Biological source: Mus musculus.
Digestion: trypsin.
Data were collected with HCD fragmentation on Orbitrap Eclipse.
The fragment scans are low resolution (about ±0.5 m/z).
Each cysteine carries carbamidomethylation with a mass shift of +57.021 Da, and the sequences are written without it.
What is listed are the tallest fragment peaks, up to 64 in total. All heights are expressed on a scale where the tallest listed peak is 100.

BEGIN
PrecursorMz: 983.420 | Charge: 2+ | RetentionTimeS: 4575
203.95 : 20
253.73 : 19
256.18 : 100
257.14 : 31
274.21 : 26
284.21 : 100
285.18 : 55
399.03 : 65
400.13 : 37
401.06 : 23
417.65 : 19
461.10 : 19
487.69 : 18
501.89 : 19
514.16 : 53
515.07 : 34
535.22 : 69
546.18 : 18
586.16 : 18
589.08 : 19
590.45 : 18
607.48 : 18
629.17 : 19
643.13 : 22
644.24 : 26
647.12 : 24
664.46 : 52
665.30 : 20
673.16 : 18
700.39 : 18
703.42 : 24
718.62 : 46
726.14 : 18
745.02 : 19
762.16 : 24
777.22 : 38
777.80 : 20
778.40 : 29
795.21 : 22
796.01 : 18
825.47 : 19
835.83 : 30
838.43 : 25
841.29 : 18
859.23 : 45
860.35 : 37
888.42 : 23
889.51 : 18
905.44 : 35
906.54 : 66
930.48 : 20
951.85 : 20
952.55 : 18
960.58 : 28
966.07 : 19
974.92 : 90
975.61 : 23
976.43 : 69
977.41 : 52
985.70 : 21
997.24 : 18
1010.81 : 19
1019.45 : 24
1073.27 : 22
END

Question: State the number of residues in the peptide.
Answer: A total of 16 residues.

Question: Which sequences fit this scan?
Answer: PWDDETDMAQLETCVR
Probability correct: 99%

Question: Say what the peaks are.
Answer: a2 or y2-H2O (256.18) | b2 (284.21) | y8 (976.43) | y4 (535.22) | b3 (399.03) | b4 (514.16) | y5 (664.46) | y8 M+1 (977.41) | b7 (859.23) | y6 (777.22) | y7 (905.44) | y2 (274.21) | y7-NH3 (888.42) | b5 (643.13) | y5 M+1 (665.30) | b7-H2O (841.29) | b6-H2O (726.14)

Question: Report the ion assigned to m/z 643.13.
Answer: The ion b5 accounts for m/z 643.13: the first 5 residues (PWDDE), charge 1+.